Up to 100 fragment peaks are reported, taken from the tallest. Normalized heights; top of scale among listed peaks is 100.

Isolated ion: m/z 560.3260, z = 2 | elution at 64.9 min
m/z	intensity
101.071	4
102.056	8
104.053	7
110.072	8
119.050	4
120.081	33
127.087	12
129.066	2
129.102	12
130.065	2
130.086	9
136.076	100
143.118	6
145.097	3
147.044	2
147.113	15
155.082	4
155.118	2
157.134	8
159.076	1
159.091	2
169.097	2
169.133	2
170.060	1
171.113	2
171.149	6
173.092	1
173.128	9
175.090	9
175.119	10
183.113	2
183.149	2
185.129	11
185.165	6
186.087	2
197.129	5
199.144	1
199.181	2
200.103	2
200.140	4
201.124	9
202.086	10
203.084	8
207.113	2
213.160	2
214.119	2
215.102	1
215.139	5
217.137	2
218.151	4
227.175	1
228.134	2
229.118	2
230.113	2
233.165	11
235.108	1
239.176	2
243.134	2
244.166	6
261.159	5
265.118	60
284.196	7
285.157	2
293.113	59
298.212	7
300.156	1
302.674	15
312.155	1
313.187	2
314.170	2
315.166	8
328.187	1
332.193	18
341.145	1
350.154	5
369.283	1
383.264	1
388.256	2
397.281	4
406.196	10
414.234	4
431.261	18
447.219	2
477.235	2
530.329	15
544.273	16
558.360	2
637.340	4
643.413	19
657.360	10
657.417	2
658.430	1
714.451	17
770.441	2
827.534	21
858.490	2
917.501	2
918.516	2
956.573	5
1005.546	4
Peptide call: YELALVVNAK [very high, 99%]
Molecular formula: C52H86N12O15
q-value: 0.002
Order not shown by the fragments: none
Fragment ions:
136.076	Imm-Y
265.118	a2
293.113	b2
827.534	y8
643.413	y6
431.261	y4
332.193	y3
714.451	y7
530.329	y5
147.113	y1
129.102	y1-H2O
185.129	LA internal
406.196	b3
130.086	y1-NH3
201.124	y2-NH3
315.166	y3-NH3
157.134	LA-CO internal
102.056	Imm-E
298.212	LAL internal
284.196	ALV internal
185.165	LV-CO internal
171.149	VV-CO internal
956.573	y9
215.139	EL-CO internal
200.140	y2-H2O
397.281	LALV internal
414.234	y4-NH3
218.151	y2
477.235	b4
186.087	NA internal
313.187	VVN internal
314.170	ELA internal
213.160	LV internal
285.157	VNA internal
214.119	VN internal
243.134	EL internal
770.441	b7-H2O
199.144	VV internal
383.264	ALVV internal

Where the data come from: Methodological study of metaproteomics on mouse faeces, assessing sample preparation (with or without low speed centrifugation to remove debris) and data analysis strategies such as metagenome-derived versus single-organism databases and one- versus two-step searches. Metaproteome results are compared with metagenome taxonomy and function. Experimental condition: organism: mouse gut metagenome; material: faeces. Protease used: trypsin. Mass spectrometer Q Exactive HF, fragmentation HCD.